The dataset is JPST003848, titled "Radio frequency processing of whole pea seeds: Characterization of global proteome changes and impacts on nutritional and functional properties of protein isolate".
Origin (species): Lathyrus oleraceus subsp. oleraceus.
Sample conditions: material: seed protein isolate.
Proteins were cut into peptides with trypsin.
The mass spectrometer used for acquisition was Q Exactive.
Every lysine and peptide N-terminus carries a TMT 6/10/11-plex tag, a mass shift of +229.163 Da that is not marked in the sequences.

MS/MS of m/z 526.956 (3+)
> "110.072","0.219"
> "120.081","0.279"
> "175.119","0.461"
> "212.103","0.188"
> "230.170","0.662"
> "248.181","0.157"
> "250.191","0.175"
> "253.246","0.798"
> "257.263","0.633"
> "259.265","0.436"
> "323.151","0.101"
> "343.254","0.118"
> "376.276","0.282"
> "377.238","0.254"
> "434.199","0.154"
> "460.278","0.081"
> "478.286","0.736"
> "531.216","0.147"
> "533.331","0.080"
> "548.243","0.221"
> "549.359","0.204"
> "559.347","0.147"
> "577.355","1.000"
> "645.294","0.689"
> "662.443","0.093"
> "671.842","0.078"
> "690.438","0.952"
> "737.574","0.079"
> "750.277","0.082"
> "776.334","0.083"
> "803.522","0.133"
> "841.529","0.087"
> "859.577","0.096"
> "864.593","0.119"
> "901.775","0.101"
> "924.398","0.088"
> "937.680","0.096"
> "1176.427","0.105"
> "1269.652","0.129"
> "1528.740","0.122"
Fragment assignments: 120.081 Imm-F | 175.119 y1 | 212.103 int PN | 230.170 whole tag | 323.151 y6^2+ | 377.238 b1 | 434.199 y4 | 460.278 b2-18 | 478.286 b2 | 531.216 y5-17 | 548.243 y5 | 549.359 a3 | 559.347 b3-18 | 577.355 b3 | 645.294 y6 | 662.443 a4 | 690.438 b4 | 776.334 y7 | 803.522 b5
Proposed peptide: FTVLLMPNGSDR (secure)
Modifications: only the fixed ones
Calculated mass: 1577.8439 Da
Residues whose order the peaks leave open: G9-D11